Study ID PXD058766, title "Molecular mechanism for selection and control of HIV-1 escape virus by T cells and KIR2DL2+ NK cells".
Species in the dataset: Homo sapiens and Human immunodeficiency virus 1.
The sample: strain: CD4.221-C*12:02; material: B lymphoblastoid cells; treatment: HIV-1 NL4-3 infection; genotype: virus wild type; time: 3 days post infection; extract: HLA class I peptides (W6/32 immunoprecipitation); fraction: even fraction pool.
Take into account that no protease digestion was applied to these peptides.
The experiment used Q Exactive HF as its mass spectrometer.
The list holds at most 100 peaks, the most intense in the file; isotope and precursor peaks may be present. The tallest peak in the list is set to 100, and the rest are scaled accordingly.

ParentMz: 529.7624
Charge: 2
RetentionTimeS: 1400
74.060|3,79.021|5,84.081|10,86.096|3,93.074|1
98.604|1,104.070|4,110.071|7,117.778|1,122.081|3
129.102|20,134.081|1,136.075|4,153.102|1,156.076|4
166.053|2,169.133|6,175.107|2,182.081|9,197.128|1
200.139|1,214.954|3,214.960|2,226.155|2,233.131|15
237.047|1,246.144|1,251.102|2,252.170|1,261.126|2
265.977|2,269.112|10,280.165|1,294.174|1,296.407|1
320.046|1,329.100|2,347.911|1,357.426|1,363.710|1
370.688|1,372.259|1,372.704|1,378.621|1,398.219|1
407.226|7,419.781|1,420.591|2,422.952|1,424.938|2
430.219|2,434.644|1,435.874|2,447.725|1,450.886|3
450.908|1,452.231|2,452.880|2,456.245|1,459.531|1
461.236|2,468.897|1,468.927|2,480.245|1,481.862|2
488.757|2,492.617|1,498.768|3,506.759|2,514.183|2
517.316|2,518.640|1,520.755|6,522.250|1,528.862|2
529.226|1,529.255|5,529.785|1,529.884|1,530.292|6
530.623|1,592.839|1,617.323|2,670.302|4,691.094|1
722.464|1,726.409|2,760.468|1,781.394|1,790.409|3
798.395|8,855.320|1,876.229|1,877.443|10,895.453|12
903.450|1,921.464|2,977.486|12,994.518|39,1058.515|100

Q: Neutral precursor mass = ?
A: Using (m/z − 1.00728) × 2, the mass is 1057.510 Da.

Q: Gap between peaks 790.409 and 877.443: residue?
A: Peak-to-peak difference 87.034; matches serine (S), residue mass 87.032.

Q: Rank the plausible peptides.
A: M[Oxidation]IKKSGESY (prob. 0.99)

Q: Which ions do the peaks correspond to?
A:
mz,ion
182.081,y1
269.112,y2
670.302,y6
798.395,y7
456.245,y8^2
261.126,b2
517.316,b4
790.409,b7
877.443,b8
251.102,y2-18
197.128,b2-64
726.409,b7-64
430.219,b8-18^2
233.131,a2
520.755,parent-18^2
1058.515,parent
84.081,imm(K-17)
86.096,imm(L/I)
136.075,imm(Y)

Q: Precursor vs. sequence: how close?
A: The calculated m/z comes out at 529.7630, for an error of -1.1 ppm.